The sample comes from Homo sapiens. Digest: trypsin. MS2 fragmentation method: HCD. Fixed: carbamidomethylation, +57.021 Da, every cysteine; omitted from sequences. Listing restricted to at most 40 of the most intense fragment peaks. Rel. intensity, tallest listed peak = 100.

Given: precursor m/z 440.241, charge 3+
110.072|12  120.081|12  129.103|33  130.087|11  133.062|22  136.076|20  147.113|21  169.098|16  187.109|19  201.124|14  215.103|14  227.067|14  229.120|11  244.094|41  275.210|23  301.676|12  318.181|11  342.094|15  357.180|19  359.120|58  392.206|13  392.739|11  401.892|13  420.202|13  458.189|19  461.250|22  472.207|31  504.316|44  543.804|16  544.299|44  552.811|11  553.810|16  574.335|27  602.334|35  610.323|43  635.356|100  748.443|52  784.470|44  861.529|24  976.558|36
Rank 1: VDQDLIMTQKK (prob. 99%)
Chemical formula: C56H99N15O19S
Monoisotopic mass: 1317.6962 Da
Source protein: Fatty-acid amide hydrolase 2 (FAAH2, Q6GMR7)
Residues: 322-332
Protein's organism: Homo sapiens
Observed mass: 1317.701 Da
Peak labels: 147.113 y1, 275.210 y2, 504.316 y4, 635.356 y5, 318.181 y5++, 748.443 y6, 861.529 y7, 976.558 y8, 552.811 y9++, 610.323 y10++, 215.103 b2, 458.189 b4, 129.103 y1-H2O, 130.087 y1-NH3, 543.804 y9-H2O++, 544.299 y9-NH3++, 187.109 a2, 201.124 DL-CO internal, 229.120 DL internal, 244.094 DQ internal, 357.180 QDL internal, 359.120 DQD internal, 472.207 DQDL internal